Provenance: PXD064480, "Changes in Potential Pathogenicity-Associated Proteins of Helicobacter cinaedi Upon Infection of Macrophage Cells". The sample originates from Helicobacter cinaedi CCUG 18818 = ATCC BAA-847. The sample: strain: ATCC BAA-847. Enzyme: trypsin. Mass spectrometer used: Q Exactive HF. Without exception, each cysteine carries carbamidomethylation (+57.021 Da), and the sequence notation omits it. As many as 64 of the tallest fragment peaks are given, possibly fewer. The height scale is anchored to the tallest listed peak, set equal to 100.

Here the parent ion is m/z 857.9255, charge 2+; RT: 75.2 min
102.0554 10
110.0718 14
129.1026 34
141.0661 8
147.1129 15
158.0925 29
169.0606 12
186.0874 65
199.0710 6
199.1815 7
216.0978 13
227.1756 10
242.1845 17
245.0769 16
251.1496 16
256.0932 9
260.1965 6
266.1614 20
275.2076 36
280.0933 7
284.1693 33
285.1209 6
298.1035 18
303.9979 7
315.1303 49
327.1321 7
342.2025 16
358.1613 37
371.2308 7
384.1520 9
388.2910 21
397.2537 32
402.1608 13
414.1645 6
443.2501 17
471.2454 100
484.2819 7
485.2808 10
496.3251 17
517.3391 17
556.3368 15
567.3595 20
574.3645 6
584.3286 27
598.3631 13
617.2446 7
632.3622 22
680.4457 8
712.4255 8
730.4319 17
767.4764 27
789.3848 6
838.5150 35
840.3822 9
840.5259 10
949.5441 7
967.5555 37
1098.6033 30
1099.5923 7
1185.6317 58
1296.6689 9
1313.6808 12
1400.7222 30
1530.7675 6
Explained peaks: immonium E (102.0554), immonium H (110.0718), y1-H2O (129.1026), y1 (147.1129), a2 (158.0925), b2-NH3 (169.0606), b2 (186.0874), int SQ (216.0978), int LH (251.1496), y2-H2O (266.1614), y2 (284.1693), b3-NH3 (298.1035), b3 (315.1303), int SLAV (371.2308), b4-H2O (384.1520), y3 (397.2537), b4 (402.1608), y9^2+ (484.2819), y4 (496.3251), y5 (567.3595), b6 (617.2446), y6 (680.4457), y7 (767.4764), y8 (838.5150), y9-H2O (949.5441), y9 (967.5555), y10 (1098.6033), y11 (1185.6317), y12-NH3 (1296.6689), y12 (1313.6808), y13 (1400.7222)
Proposed sequence: NAESQSMEASLAVLHK, 0.99
PTMs: none
Formula: C71H119N21O26S
Precursor mass error: +0.5 ppm
Share of listed intensity explained: 57%
Cleavages seen: 14 of 15
Protein: Methyl-accepting chemotaxis protein (HCBAA847_2155, A0AAI8QH60)
Precursor neutral mass: 1713.836 Da
Order not fixed by the main ion series: N1-A2